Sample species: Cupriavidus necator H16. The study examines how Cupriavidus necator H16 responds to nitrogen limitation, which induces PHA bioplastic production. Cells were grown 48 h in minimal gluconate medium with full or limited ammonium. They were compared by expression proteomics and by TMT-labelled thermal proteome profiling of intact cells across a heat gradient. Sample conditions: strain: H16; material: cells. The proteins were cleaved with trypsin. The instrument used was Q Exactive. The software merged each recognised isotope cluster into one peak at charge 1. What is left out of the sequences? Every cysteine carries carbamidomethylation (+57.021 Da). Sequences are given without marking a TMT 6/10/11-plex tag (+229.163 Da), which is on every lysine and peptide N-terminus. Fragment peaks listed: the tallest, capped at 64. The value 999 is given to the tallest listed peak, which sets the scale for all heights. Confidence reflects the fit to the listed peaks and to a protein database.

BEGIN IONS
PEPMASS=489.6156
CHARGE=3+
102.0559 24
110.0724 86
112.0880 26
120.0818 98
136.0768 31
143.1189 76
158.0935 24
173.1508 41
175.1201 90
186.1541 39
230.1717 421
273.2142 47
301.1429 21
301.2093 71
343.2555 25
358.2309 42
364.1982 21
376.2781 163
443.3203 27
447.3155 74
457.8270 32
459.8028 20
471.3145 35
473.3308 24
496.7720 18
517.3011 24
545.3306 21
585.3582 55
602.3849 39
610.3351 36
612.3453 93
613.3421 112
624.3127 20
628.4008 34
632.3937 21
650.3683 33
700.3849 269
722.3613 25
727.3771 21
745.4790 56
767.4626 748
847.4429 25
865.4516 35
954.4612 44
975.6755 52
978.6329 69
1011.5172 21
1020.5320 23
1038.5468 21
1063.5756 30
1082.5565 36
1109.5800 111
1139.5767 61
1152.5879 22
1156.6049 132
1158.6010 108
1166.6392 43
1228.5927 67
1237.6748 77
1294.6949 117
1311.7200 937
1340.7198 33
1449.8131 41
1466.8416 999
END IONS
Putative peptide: AGLNDLGQAK with a sodium ion in place of a proton (+21.982 Da); the site is not settled, 0.40
Measured neutral mass: 1465.825 Da
Peak labels:
  1466.8416 precursor
  230.1717 whole tag
  376.2781 y1
  447.3155 y2
  301.2093 b1
  745.4790 y5
  585.3582 b4
  273.2142 a1
  1166.6392 y9
  358.2309 b2
  471.3145 b3
  443.3203 a3
  722.3613 b5
  1020.5320 b8
  632.3937 y4